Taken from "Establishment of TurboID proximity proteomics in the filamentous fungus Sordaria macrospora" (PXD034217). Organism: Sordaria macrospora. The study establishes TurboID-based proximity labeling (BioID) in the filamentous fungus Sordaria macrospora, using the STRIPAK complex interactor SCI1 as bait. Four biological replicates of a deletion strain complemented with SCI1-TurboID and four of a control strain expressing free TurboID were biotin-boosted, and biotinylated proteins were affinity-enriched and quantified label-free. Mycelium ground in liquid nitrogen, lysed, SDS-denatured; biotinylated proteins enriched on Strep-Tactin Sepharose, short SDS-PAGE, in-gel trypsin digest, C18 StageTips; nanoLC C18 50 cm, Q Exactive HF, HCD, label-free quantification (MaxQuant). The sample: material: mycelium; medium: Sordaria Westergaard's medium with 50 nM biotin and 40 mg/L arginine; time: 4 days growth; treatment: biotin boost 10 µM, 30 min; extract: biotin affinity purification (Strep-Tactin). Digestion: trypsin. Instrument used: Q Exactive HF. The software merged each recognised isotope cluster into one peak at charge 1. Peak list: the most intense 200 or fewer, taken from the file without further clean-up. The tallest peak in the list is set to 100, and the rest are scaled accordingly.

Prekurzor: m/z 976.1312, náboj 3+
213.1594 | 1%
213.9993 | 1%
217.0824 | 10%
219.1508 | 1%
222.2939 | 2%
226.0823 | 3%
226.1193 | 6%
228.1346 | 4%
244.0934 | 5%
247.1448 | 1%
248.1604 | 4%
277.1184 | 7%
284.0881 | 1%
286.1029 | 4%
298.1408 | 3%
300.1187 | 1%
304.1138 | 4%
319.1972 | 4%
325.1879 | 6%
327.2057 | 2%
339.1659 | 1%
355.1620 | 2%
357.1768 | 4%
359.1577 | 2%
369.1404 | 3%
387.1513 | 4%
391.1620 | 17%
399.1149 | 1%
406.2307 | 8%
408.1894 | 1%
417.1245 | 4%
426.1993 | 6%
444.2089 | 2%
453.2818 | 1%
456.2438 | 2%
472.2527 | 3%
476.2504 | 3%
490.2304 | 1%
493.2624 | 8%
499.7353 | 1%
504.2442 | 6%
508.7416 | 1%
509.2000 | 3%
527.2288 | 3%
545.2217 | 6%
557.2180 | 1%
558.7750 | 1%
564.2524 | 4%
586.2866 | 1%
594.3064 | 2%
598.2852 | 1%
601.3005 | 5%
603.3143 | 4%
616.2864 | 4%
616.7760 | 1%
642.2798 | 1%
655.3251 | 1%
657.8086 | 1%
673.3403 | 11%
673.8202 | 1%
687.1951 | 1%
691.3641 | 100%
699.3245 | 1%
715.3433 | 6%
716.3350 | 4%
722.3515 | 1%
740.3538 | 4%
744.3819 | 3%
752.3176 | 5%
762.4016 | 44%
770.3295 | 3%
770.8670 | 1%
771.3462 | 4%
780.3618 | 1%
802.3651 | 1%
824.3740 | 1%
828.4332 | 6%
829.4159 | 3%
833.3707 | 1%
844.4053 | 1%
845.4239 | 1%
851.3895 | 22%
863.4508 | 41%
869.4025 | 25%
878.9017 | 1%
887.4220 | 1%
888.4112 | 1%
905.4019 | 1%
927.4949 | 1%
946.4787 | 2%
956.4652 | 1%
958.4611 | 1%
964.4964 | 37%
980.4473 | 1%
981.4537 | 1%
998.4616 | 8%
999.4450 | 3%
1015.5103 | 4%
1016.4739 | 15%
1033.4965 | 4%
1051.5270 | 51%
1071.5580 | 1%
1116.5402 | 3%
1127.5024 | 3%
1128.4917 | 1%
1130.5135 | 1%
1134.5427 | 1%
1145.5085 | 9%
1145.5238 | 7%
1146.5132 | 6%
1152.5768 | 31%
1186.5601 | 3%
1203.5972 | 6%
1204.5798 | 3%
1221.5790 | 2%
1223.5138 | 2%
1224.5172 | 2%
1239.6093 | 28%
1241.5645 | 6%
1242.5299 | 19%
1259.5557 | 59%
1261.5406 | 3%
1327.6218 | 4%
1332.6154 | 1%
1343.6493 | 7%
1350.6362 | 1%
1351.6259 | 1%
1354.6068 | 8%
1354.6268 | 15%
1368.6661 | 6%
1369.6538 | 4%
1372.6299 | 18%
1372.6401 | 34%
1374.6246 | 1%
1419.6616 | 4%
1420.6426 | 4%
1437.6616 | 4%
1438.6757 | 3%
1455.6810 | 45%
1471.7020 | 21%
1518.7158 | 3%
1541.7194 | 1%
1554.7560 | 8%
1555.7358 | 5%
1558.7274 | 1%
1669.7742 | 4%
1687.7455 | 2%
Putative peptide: EGDDKPQVFENIVSESTSTTAPTSSATK
Confidence in the match: high, 99%
Competing matches: nothing close
PTMs: none
Mass error: -0.3 ppm
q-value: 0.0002
From protein: Uncharacterized protein (SMACR_01282, A0A8S8ZXI4)
Residues: 586-613
Protein's organism: Sordaria macrospora
Neutral mass: 2925.372 Da
Residues the ladder does not order: E1-D4, T27-K28
Annotation:
213.1594,internal-IV
217.0824,internal-SE
219.1508,internal-VF-28
226.0823,internal-EN-18
226.1193,internal-PQ
228.1346,internal-QV
244.0934,internal-EN
247.1448,internal-VF
248.1604,y2
277.1184,internal-FE
284.0881,b3-18
286.1029,internal-SES-18
304.1138,internal-SES
319.1972,y3
325.1879,internal-PQV
327.2057,internal-NIV
339.1659,internal-ENI-18
357.1768,internal-ENI
359.1577,internal-DDK
391.1620,internal-FEN
399.1149,b4-18
406.2307,y4
417.1245,b4
426.1993,b8-18(2+)
444.2089,internal-PTSSA
453.2818,internal-KPQV
456.2438,internal-ENIV
472.2527,internal-PQVF
490.2304,internal-VFEN
493.2624,y5
499.7353,b9-18(2+)
504.2442,internal-QVFE
508.7416,b9(2+)
545.2217,b5
564.2524,b10-18(2+)
594.3064,y6
601.3005,internal-PQVFE
642.2798,b6
691.3641,y7
715.3433,internal-PQVFEN
744.3819,y8-18
752.3176,b7-18
762.4016,y8
770.3295,b7
770.8670,b14-18(2+)
844.4053,b15(2+)
851.3895,b8-18
863.4508,y9
869.4025,b8
878.9017,b16-18(2+)
946.4787,y10-18
964.4964,y10
998.4616,b9-18
999.4450,b9-17
1016.4739,b9
1051.5270,y11
1127.5024,b10-18
1128.4917,b10-17
1134.5427,y22-17(2+)
1145.5085,b10
1146.5132,b10 M+1
1152.5768,y12
1239.6093,y13
1242.5299,b11-17
1259.5557,b11
1350.6362,y14-18
1354.6268,b12-18
1368.6661,y14
1372.6401,b12
1437.6616,y15-18
1438.6757,y15-18 M+1
1455.6810,y15
1471.7020,b13
1541.7194,b14-17
1554.7560,y16
1558.7274,b14
1669.7742,b15-18